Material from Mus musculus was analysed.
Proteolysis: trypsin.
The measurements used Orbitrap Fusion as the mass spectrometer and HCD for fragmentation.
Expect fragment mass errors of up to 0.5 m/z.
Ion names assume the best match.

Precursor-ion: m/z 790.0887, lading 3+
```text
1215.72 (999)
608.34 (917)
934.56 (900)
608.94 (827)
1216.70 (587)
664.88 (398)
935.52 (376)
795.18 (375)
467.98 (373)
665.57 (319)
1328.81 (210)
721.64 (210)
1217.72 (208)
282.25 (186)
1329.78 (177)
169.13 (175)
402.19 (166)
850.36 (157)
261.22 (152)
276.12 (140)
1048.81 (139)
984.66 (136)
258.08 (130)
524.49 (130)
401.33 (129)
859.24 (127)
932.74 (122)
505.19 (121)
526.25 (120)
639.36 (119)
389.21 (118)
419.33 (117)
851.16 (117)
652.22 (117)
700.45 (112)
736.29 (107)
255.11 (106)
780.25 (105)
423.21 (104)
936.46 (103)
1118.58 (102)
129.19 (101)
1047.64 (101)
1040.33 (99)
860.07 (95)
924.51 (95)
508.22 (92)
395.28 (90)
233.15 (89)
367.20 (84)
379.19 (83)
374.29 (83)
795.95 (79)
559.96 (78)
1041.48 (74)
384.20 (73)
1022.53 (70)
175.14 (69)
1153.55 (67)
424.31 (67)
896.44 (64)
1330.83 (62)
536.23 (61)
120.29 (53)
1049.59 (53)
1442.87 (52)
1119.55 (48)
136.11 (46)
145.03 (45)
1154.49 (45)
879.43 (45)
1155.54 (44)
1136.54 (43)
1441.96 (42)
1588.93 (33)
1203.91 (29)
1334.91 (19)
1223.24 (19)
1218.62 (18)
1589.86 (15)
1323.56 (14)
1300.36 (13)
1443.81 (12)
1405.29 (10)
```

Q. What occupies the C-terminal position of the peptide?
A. R (arginine).

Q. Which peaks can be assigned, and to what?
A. 175.14 y1, 401.33 y3, 700.45 y6, 419.33 y7++, 934.56 y8, 467.98 y8++, 1047.64 y9, 1118.58 y10, 559.96 y10++, 1215.72 y11, 608.34 y11++, 1328.81 y12, 664.88 y12++, 1441.96 y13, 721.64 y13++, 1588.93 y14, 795.18 y14++, 859.24 y15++, 932.74 y16++, 1048.81 y18++, 145.03 b2, 402.19 b4, 505.19 b5, 652.22 b6, 780.25 b7, 1153.55 b10, 984.66 b18++, 255.11 b3-H2O, 1022.53 b9-H2O, 1136.54 b10-NH3, 524.49 y9++ or y14-H2O+++, 120.29 imm(F), 935.52 y8 M+1, 1119.55 y10 M+1, 1154.49 b10 M+1, 1216.70 y11 M+1, 1329.78 y12 M+1, 1589.86 y14 M+1

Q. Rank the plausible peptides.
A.
1. GSQECFQFILPALPHAIDLLR: 0.99